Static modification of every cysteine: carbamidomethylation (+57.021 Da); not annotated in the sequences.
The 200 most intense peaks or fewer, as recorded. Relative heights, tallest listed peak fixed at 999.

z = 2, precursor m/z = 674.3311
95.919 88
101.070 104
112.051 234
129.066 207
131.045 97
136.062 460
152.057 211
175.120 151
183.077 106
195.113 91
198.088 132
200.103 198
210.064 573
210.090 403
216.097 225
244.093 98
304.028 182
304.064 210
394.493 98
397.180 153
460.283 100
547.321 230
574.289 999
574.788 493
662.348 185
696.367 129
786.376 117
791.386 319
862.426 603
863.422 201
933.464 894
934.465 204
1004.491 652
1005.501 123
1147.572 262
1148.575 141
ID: AGSQAAAEDSLATR
Estimated confidence: 0.99
Also possible: n/a
Matched intensity: 48%; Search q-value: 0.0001; Organism: Toxoplasma gondii; Stretches of unproven order: A1-G2, L11-T13
Fragment ions: 101.07 [a2+]; 129.07 [b2+]; 175.12 [y1+]; 198.09 [b3-H2O+]; 200.10 [int. QA]; 216.10 [b3+]; 397.18 [b5-H2O+]; 460.28 [y4+]; 547.32 [y5+]; 662.35 [y6+]; 791.39 [y7+]; 862.43 [y8+]; 863.42 [y8+ 13C]; 933.46 [y9+]; 934.47 [y9+ 13C]; 1004.49 [y10+]; 1005.50 [y10+ 13C]

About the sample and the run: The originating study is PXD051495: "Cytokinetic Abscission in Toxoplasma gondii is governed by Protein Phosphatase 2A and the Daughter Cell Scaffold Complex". Organism: Toxoplasma gondii. Proteins were digested with trypsin. The measurements were made on Q Exactive HF.